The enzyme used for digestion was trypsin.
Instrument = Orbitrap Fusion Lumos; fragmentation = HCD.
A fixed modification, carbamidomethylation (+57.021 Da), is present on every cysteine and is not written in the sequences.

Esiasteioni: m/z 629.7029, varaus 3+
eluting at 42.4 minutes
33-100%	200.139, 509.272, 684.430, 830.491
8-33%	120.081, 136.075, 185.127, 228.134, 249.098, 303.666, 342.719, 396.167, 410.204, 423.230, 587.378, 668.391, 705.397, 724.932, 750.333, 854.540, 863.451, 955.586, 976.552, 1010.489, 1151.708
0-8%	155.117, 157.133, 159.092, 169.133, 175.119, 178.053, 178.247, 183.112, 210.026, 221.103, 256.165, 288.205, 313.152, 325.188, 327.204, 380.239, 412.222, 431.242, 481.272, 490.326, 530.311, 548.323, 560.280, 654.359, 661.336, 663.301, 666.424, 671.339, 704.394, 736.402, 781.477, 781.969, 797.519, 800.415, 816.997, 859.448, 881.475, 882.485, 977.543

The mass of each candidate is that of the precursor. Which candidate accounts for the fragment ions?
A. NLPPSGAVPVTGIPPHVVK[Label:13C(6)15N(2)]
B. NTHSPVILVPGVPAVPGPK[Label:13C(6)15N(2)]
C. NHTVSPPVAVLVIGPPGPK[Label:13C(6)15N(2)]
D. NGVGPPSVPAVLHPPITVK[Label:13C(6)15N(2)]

NLPPSGAVPVTGIPPHVVK[Label:13C(6)15N(2)], choice A. How many b and y ions match? 14 for A, 1 for B, 0 for C and 0 for D.

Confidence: 0.99
Peak identities:
- 200.139: a2
- 228.134: b2
- 313.152: internal PSGA
- 325.188: b3
- 342.719: y6 2+
- 410.204: internal PPSGA
- 412.222: internal PSGAV
- 431.242: internal PPHV
- 490.326: y4
- 509.272: b5
- 530.311: internal PPHVV
- 587.378: y5
- 684.430: y6
- 724.932: y15-NH3 2+
- 736.402: b8
- 781.969: y16 2+
- 797.519: y7
- 830.491: y17 2+
- 854.540: y8
- 955.586: y9
- 1151.708: y11